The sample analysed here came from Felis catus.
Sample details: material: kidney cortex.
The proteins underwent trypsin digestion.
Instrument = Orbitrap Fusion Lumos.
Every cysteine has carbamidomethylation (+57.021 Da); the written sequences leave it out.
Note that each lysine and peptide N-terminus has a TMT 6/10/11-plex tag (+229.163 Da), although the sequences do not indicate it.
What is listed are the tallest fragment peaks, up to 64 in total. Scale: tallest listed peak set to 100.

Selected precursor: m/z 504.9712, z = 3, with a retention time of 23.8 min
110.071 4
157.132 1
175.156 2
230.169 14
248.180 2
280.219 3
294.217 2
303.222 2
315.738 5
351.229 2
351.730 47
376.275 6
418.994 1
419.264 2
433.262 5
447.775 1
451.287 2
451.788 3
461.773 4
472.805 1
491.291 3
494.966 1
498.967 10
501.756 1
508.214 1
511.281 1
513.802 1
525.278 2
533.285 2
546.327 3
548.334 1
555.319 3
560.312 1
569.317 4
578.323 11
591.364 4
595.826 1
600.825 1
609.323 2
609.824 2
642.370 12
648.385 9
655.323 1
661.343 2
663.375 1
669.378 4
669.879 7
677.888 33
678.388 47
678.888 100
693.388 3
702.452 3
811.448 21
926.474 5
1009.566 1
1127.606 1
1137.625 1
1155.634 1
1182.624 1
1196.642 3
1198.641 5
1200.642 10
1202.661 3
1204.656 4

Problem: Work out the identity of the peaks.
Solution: 376.28 = y1 | 591.36 = y3 | 648.39 = y4 | 811.45 = y5 | 926.47 = y6 | 294.22 = b1^2 | 702.45 = b2 | 351.73 = b2^2 | 433.26 = b3^2 | 461.77 = b4^2 | 1009.57 = b5 | 1137.63 = b6 | 569.32 = b6^2 | 560.31 = b6-H2O^2 | 498.97 = precursor-H2O^3 | 230.17 = whole tag

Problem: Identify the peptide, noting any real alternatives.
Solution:
1. KDYGSQK (99%)

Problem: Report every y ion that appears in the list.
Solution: y1, y3, y4, y5 and y6.

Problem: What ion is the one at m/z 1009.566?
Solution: m/z 1009.566 corresponds to b5, i.e. the first 5 residues (KDYGS), charge 1+.

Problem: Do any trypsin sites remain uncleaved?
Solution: 1 (after K1).

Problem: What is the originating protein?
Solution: Tetraspanin (TSPAN1, A0ABI8A6H9), residues 128 to 134.